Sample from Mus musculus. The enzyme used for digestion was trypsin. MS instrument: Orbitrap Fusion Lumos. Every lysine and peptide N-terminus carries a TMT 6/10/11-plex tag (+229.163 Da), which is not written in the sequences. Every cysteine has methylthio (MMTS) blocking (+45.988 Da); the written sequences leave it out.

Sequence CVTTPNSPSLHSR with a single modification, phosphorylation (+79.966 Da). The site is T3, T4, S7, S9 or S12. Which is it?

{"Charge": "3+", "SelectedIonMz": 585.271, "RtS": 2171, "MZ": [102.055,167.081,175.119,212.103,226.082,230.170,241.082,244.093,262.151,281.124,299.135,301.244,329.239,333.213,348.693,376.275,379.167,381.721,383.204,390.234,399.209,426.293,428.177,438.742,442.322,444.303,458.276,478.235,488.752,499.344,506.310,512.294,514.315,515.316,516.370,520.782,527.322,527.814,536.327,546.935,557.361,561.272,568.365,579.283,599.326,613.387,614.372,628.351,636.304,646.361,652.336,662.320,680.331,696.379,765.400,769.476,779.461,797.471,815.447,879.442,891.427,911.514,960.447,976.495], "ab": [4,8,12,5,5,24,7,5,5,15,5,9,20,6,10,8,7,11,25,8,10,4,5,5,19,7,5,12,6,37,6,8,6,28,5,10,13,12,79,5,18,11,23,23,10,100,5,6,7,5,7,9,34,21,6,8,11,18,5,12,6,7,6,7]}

Assigned site S7: CVTTPNS[Phospho]PSLHSR. y6++ at 348.693, y5 at 599.326 and y6 at 696.379 can be explained by S7 but not by S9. On the basis of b4 at 680.331 and b6 at 891.427, the site that fits is S7, not T4. With the modification on S7 there is a fit to b3 at 579.283, b4 at 680.331 and b6 at 891.427; with it on T3 there is not.

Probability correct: 99%
Fragment annotation:
ion	m/z
y1	175.119
tag ion	230.170
y2	262.151
y6++	348.693
b1	379.167
y7-H3PO4++	383.204
y3	399.209
b2	478.235
y9-H3PO4++	488.752
y4	512.294
b3-H2O	561.272
b3	579.283
y5	599.326
a4	652.336
b4-H2O	662.320
b4	680.331
y6	696.379
y7-H3PO4	765.400
y8-H3PO4	879.442
b6	891.427
b7-H3PO4	960.447
y9-H3PO4	976.495